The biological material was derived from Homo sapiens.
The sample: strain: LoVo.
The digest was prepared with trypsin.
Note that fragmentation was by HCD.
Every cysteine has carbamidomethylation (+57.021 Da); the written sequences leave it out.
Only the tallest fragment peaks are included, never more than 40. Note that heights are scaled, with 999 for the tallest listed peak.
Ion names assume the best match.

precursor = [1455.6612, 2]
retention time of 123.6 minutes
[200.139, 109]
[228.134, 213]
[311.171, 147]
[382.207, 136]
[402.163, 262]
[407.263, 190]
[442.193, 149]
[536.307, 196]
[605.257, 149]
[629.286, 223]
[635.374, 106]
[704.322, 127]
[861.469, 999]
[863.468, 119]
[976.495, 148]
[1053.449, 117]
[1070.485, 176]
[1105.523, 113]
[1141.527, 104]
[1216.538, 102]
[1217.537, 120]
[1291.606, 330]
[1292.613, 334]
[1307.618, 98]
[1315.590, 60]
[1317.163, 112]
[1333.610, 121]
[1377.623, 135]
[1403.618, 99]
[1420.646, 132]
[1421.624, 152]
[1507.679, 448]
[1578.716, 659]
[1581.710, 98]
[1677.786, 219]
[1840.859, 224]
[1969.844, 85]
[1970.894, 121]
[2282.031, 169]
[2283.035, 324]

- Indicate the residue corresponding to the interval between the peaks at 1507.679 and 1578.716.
  The difference is 71.037, which corresponds to alanine (A), residue mass 71.037.

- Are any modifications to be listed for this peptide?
  No, there is none to report.

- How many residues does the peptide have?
  Its length is 26 residues.

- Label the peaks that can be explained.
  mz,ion
200.139,a(2)
228.134,b(2)
311.171,b(3)-H2O
382.207,b(4)-H2O
402.163,int. TAND
407.263,y(3)
442.193,int. PSQE
536.307,y(4)
605.257,int. PSQEY
629.286,b(6)
635.374,y(5)
704.322,int. PSQEYV
861.469,y(7)
976.495,y(8)
1053.449,b(10)-NH3
1070.485,b(10)
1141.527,y(20)²⁺
1291.606,y(11)
1292.613,y(11) iso1
1315.590,b(12)-NH3
1420.646,y(12)
1507.679,y(13)
1578.716,y(14)
1677.786,y(15)
1840.859,y(16)
2282.031,y(20)
2283.035,y(20) iso1

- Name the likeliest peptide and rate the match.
  1. NLTANDPSQEYVASEGEEDPEVEFLK | 99%

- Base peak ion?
  Identity of m/z 861.469: y(7) - the last 7 residues (PEVEFLK), charge 1+.

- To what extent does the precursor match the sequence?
  Theoretical m/z = 1455.6618, thus error = -0.4 ppm.